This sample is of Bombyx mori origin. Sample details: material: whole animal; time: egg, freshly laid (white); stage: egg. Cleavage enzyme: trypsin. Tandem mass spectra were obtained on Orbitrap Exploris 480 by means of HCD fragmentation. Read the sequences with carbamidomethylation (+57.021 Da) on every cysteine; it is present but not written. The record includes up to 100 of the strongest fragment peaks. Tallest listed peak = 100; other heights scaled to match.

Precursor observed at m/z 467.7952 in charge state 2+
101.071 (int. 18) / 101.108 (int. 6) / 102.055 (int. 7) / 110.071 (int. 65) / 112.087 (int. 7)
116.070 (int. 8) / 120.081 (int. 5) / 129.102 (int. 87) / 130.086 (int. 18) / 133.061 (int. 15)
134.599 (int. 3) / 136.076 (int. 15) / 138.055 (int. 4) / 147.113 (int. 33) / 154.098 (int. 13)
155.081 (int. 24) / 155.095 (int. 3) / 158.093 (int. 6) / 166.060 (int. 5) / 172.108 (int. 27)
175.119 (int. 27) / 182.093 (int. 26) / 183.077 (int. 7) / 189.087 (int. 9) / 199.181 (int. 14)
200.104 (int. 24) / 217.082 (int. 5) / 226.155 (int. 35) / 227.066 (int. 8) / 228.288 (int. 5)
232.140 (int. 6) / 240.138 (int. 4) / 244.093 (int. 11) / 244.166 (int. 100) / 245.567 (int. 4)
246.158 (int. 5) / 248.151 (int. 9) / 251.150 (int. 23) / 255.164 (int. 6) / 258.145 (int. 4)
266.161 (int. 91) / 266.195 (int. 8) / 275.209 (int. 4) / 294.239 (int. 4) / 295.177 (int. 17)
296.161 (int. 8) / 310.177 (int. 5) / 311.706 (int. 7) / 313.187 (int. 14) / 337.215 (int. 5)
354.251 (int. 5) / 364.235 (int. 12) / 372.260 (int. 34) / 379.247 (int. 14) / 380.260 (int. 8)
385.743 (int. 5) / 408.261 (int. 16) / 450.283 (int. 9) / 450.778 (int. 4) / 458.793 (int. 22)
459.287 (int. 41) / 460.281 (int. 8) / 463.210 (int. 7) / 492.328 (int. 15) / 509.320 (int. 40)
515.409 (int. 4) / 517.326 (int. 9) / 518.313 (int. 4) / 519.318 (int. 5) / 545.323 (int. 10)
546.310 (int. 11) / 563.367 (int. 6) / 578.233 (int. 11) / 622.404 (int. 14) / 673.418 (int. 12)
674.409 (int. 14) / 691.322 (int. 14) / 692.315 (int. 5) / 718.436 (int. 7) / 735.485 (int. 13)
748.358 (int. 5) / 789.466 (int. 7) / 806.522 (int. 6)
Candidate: QALIHKPK - 99%
PTMs: none
Chemical formula: C43H75N13O10
Theoretical neutral mass: 933.5760 Da
Share of listed intensity explained: 70%
Bond coverage: 7 of 7
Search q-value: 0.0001
Peaks accounted for:
244.166,y2
266.161,int(HK)
129.102,y1-H2O
110.071,immonium H
459.287,prec-NH3²⁺
509.320,y4
226.155,y2-H2O
372.260,y3
147.113,y1
172.108,a2
182.093,b2-H2O
200.104,b2
251.150,int(IH)
458.793,prec-H2O²⁺
101.071,a1
130.086,y1-NH3
295.177,b3-H2O
408.261,b4-H2O
492.328,int(LIHK)
313.187,b3
622.404,y5
379.247,int(IHK)
735.485,y6
364.235,int(LIH)
673.418,b6-H2O
546.310,b5-NH3
545.323,b5-H2O
296.161,b3-NH3
311.706,y5²⁺
183.077,b2-NH3
255.164,y4²⁺
806.522,y7
101.108,immonium K
354.251,y3-H2O
385.743,b7-H2O²⁺
337.215,b6-H2O²⁺